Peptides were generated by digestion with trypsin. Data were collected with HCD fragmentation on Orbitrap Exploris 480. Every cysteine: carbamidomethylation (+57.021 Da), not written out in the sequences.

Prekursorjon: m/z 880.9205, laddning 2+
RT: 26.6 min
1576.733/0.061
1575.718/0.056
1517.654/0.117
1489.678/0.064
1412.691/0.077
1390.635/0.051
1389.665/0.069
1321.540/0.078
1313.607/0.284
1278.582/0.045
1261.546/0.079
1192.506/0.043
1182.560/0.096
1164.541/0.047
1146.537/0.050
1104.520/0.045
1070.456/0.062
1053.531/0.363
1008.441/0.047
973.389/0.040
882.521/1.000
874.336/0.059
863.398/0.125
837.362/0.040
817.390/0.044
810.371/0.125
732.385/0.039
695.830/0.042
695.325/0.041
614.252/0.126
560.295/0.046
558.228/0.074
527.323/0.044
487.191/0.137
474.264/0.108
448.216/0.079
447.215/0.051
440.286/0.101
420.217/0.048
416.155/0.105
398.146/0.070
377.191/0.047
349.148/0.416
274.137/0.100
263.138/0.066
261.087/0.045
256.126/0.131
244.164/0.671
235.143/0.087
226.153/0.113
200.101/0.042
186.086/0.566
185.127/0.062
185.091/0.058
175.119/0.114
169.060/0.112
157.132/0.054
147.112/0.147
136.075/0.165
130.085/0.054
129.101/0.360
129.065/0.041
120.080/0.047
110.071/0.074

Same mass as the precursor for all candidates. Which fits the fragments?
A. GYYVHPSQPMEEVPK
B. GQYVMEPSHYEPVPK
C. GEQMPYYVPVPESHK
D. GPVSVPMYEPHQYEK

Option: B; peptide: GQYVMEPSHYEPVPK. Matched b and y ions by option: 3 for A, 14 for B, 3 for C and 1 for D.

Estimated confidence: very high, 99%
Identified fragments: imm H at 110.07 | y1-H2O at 129.10 | y1-NH3 at 130.09 | imm Y at 136.08 | y1 at 147.11 | b2-NH3 at 169.06 | internal PS at 185.09 | b2 at 186.09 | y2-H2O at 226.15 | internal YV-CO at 235.14 | y2 at 244.16 | internal ME at 261.09 | internal YV at 263.14 | b3 at 349.15 | y4 at 440.29 | b4 at 448.22 | internal PSHYE at 614.25 | y6 at 732.39 | y9 at 1053.53 | y10-H2O at 1164.54 | y10 at 1182.56 | b10 at 1192.51 | y11 at 1313.61 | b11 at 1321.54 | y12 at 1412.69 | a13 at 1489.68 | b13 at 1517.65 | y13 at 1575.72 | y13 iso1 at 1576.73